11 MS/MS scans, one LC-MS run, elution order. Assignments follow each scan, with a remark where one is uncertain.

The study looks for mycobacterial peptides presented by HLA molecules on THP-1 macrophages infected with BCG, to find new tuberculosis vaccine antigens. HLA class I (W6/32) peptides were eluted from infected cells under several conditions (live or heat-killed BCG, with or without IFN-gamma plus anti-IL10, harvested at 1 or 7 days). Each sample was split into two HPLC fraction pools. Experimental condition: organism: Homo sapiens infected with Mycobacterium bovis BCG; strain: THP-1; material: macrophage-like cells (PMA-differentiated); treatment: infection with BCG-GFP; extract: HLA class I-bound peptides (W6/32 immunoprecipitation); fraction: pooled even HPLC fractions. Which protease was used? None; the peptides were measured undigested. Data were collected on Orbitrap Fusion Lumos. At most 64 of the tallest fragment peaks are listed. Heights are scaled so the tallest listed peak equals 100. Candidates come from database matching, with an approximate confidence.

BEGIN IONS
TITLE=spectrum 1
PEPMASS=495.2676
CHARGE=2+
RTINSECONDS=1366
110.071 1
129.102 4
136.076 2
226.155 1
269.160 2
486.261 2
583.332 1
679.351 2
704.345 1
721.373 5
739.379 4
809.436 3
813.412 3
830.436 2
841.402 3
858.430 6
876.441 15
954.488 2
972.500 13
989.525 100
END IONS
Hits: {"YSRTGRHL": "high"}
Identified fragments: 110.071 (immonium H), 136.076 (immonium Y), 269.160 (y2), 486.261 (parent-H2O^2), 583.332 (y5), 704.345 (b6-NH3), 721.373 (b6), 809.436 (y7-NH3), 830.436 (a7), 841.402 (b7-NH3), 858.430 (b7), 989.525 (parent)

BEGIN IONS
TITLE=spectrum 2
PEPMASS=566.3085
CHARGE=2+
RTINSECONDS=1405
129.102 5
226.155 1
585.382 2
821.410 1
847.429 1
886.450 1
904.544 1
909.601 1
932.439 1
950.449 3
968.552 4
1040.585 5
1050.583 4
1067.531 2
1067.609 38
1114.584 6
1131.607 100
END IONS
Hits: {"M[Oxidation]PRPRPKAY": "low"}
Identified fragments: 1131.607 (parent)

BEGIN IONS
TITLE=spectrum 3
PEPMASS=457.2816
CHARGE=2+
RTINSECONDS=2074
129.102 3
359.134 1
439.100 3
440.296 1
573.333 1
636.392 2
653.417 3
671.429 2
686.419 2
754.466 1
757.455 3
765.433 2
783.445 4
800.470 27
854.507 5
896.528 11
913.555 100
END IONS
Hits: {"RALVGREL": "high"}
Identified fragments: 440.296 (b4), 573.333 (y5), 636.392 (b6-NH3), 653.417 (b6), 686.419 (y6), 757.455 (y7), 765.433 (b7-NH3), 913.555 (parent)

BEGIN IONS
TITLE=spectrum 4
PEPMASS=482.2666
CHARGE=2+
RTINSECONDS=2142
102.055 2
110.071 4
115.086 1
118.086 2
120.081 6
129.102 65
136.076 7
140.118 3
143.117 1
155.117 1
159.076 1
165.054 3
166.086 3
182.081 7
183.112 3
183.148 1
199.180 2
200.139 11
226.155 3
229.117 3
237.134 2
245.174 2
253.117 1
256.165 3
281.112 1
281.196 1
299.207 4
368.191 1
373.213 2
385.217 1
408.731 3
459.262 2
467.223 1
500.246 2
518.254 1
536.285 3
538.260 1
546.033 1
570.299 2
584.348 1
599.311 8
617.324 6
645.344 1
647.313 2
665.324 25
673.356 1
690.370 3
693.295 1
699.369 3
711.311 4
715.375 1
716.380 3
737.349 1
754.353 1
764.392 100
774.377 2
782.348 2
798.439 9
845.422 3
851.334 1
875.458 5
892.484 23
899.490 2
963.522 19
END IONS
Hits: {"AKVERVDF": "high"}
Identified fragments: 102.055 (immonium E), 120.081 (immonium F), 166.086 (y1), 183.112 (b2-NH3), 200.139 (b2), 229.117 (VE internal), 281.112 (y2), 281.196 (b3-H2O), 299.207 (b3), 385.217 (VER internal), 500.246 (ERVD internal), 536.285 (y4), 584.348 (b5), 647.313 (y5-H2O), 665.324 (y5), 764.392 (y6), 798.439 (b7), 875.458 (y7-NH3), 892.484 (y7), 963.522 (parent)

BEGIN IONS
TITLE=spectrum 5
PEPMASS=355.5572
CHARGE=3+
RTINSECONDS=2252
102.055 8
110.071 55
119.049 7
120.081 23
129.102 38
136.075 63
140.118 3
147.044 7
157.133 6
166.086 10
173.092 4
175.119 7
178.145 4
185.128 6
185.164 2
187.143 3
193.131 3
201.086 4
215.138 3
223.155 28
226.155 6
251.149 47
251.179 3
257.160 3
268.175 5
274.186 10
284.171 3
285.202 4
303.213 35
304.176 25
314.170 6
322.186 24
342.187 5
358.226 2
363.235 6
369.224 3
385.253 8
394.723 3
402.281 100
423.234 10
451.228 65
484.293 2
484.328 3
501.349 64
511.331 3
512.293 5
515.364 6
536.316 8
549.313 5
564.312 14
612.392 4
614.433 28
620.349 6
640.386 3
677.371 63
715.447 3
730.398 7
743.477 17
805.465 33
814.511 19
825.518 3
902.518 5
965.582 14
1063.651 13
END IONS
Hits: {"HLAELVKRV": "very high"}
Identified fragments: 102.055 (immonium E), 110.071 (immonium H), 157.133 (LA-CO internal), 173.092 (AE-CO internal), 185.128 (LA internal), 193.131 (y3-NH3^2), 201.086 (AE internal), 223.155 (a2), 251.149 (b2), 251.179 (y4^2), 257.160 (y2-NH3), 274.186 (y2), 285.202 (KR internal), 304.176 (b3-H2O), 314.170 (LAE internal), 322.186 (b3), 363.235 (y6-H2O^2), 385.253 (y3-NH3), 402.281 (y3), 423.234 (a4), 451.228 (b4), 484.328 (y4-NH3), 501.349 (y4), 536.316 (a5), 564.312 (b5), 614.433 (y5), 743.477 (y6), 814.511 (y7)

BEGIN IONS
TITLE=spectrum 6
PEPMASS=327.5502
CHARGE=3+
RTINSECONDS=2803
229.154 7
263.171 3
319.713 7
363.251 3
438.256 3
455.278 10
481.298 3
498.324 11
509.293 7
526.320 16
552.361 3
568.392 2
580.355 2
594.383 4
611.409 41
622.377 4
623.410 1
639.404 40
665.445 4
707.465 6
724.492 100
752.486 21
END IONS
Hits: {"RAARALLPL": "very high"}
Identified fragments: 229.154 (y2), 438.256 (b4-NH3), 498.324 (a5), 509.293 (b5-NH3), 526.320 (b5), 611.409 (a6), 622.377 (b6-NH3), 639.404 (b6), 724.492 (a7), 752.486 (b7)

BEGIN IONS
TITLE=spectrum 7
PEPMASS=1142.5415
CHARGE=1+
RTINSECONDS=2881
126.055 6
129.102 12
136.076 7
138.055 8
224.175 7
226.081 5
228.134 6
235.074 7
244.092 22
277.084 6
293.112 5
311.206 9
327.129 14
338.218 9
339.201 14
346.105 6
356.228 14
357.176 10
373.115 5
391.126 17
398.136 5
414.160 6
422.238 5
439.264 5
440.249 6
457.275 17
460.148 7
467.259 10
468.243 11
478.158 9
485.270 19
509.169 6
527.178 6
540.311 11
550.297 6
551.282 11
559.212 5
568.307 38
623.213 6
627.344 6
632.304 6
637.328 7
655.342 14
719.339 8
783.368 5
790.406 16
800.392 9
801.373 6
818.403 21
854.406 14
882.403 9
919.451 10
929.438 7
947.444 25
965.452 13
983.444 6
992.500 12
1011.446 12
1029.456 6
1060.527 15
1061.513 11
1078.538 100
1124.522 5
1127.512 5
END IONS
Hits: {"KLNEM[Oxidation]SYEL": "high"}
Identified fragments: 136.076 (immonium Y), 356.228 (b3), 457.275 (a4), 467.259 (b4-H2O), 468.243 (b4-NH3), 485.270 (b4), 568.307 (b5-CH4SO), 632.304 (b5), 655.342 (b6-CH4SO), 719.339 (b6), 818.403 (b7-CH4SO), 854.406 (a7), 882.403 (b7), 947.444 (b8-CH4SO), 983.444 (a8), 1011.446 (b8), 1078.538 (parent-CH4SO), 1124.522 (parent-H2O)

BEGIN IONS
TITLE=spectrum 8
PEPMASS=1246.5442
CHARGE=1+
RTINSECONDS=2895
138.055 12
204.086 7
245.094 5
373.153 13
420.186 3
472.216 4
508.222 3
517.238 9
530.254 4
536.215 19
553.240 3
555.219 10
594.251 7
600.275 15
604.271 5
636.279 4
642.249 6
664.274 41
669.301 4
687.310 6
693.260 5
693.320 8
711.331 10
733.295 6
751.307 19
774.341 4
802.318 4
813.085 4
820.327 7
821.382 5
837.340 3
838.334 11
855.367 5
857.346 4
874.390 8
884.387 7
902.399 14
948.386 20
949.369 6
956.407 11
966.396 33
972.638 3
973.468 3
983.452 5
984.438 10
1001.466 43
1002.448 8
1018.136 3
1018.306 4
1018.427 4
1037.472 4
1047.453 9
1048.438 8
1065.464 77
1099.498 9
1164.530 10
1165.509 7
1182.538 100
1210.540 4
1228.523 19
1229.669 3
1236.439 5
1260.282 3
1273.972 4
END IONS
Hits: {"M[Oxidation]PQYQSSQVY": "very high"}
Identified fragments: 245.094 (b2), 373.153 (b3), 420.186 (QYQ internal), 472.216 (b4-CH4SO), 508.222 (a4), 517.238 (PQYQ internal), 536.215 (b4), 600.275 (b5-CH4SO), 604.271 (PQYQS internal), 636.279 (a5), 664.274 (b5), 687.310 (b6-CH4SO), 693.320 (y6-H2O), 711.331 (y6), 733.295 (b6-H2O), 751.307 (b6), 774.341 (b7-CH4SO), 820.327 (b7-H2O), 838.334 (b7), 874.390 (y7), 902.399 (b8-CH4SO), 948.386 (b8-H2O), 949.369 (b8-NH3), 966.396 (b8), 984.438 (y8-H2O), 1001.466 (b9-CH4SO), 1002.448 (y8), 1037.472 (a9), 1047.453 (b9-H2O), 1048.438 (b9-NH3), 1065.464 (b9), 1099.498 (y9), 1182.538 (parent-CH4SO), 1228.523 (parent-H2O)

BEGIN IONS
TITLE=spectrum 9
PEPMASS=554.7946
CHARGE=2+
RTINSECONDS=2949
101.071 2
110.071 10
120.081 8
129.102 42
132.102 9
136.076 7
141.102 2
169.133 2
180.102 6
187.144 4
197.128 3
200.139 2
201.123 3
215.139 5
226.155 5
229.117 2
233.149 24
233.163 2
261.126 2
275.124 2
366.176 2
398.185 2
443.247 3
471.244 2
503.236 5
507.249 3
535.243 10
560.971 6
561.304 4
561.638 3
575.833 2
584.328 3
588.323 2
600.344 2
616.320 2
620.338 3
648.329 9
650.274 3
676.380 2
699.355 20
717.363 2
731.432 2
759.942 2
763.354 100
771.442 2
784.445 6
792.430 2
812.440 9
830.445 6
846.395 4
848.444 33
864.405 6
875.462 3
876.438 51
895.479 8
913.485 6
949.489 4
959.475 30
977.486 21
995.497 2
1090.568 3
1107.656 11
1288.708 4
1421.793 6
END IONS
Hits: {"IM[Oxidation]HHIDITL": "very high"}
Identified fragments: 110.071 (immonium H), 132.102 (y1), 197.128 (b2-CH4SO), 201.123 (ID-CO internal), 215.139 (y2-H2O), 229.117 (ID internal), 233.149 (y2), 261.126 (b2), 275.124 (HH internal), 366.176 (HID internal), 398.185 (b3), 443.247 (y4-H2O), 471.244 (b4-CH4SO), 503.236 (HHID internal), 507.249 (a4), 535.243 (b4), 584.328 (b5-CH4SO), 648.329 (b5), 699.355 (b6-CH4SO), 763.354 (b6), 812.440 (b7-CH4SO), 830.445 (y7-H2O), 848.444 (a7), 876.438 (b7), 913.485 (b8-CH4SO), 949.489 (a8), 959.475 (b8-H2O), 977.486 (b8), 995.497 (y8)

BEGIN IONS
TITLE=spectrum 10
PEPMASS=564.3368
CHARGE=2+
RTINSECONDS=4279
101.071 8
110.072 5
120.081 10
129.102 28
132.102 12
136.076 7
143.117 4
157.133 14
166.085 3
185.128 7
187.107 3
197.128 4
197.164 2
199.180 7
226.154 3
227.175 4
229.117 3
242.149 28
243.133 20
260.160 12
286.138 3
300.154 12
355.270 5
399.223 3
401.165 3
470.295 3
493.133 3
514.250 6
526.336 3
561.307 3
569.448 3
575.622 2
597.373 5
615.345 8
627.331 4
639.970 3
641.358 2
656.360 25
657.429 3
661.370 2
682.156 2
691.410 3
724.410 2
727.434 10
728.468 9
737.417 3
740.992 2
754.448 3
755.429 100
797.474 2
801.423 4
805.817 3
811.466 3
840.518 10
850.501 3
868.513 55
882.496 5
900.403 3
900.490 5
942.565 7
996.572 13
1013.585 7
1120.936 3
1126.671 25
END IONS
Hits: {"DLGDLLKIQL": "very high"}
Identified fragments: 101.071 (immonium Q), 132.102 (y1), 199.180 (LL-CO internal), 227.175 (LL internal), 229.117 (b2), 242.149 (y2-H2O), 243.133 (y2-NH3), 260.160 (y2), 286.138 (b3), 355.270 (LLK internal), 399.223 (LGDL internal), 401.165 (b4), 470.295 (DLLK internal), 514.250 (b5), 627.331 (b6), 727.434 (a7), 737.417 (b7-H2O), 755.429 (b7), 840.518 (a8), 850.501 (b8-H2O), 868.513 (b8), 996.572 (b9)

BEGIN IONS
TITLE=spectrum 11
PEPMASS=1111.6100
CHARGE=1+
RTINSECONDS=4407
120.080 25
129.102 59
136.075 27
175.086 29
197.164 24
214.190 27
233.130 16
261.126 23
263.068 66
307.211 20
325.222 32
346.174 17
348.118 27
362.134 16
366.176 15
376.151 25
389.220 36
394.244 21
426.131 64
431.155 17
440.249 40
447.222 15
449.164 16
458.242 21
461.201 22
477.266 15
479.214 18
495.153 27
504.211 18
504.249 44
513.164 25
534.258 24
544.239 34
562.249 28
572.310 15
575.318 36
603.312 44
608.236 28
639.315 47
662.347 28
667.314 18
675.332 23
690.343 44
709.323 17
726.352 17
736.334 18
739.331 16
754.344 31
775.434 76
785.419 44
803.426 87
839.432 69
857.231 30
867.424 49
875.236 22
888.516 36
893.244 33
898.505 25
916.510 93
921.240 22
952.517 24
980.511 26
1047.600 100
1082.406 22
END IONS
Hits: {"KIM[Oxidation]DYSLLL": "high"}
Identified fragments: 136.075 (immonium Y), 214.190 (a2), 325.222 (b3-CH4SO), 389.220 (b3), 440.249 (b4-CH4SO), 504.249 (b4), 603.312 (b5-CH4SO), 639.315 (a5), 667.314 (b5), 690.343 (b6-CH4SO), 726.352 (a6), 736.334 (b6-H2O), 754.344 (b6), 803.426 (b7-CH4SO), 839.432 (a7), 867.424 (b7), 916.510 (b8-CH4SO), 952.517 (a8), 980.511 (b8)